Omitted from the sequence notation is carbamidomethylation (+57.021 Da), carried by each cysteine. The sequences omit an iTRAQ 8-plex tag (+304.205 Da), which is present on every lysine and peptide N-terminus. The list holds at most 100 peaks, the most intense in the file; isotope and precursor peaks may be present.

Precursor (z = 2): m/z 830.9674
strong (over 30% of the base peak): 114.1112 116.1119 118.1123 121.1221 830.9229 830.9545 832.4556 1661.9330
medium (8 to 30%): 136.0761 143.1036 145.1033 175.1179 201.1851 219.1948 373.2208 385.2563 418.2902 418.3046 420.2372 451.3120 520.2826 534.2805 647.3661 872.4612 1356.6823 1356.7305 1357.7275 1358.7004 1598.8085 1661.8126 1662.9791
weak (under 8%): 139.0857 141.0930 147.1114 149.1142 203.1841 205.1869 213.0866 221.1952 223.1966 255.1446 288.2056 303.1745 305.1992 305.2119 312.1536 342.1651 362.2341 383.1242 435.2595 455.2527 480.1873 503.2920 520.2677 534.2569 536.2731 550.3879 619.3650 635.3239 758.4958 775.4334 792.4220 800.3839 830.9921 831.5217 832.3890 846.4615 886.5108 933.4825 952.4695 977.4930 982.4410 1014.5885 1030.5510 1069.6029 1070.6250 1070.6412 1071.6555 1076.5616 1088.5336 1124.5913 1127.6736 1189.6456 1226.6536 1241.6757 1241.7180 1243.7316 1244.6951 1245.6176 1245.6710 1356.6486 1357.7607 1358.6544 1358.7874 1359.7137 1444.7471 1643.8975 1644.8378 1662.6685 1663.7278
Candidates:
#1 DNIQAMVIVPTR [0.99]
Mods: only the fixed ones
Molecular formula: C65[13C]7H125N20[15N]O21S
Calculated monoisotopic mass: 1659.9285 Da
Mass error: -5.0 ppm
Intensity explained: 25%
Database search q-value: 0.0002
Source protein: RNA helicase (DDX6, A0ABI7XQP8)
Location: 163-174
Observed mass: 1659.920 Da
Residues the ladder does not order: P10-T11
Identified fragments: 114.11 = tag reporter, 116.11 = tag reporter, 121.12 = tag reporter, 118.11 = tag reporter, 420.24 = b_1, 175.12 = y_1, 534.28 = b_2, 373.22 = y_3, 647.37 = b_3, 305.21 = cleaved tag, 846.46 = b_5, 977.49 = b_6, 775.43 = b_4, 886.51 = y_8, 1189.65 = b_8, 455.25 = y_4-NH3, 1076.56 = b_7, 1127.67 = y_10, 1241.72 = y_11, 1014.59 = y_9, 619.37 = a_3

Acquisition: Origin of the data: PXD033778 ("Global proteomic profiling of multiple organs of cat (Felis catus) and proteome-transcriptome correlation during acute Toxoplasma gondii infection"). Origin (species): Felis catus. Conditions of this sample: time: 7 days post-infection. The protease here was trypsin. Source instrument: TripleTOF 5600.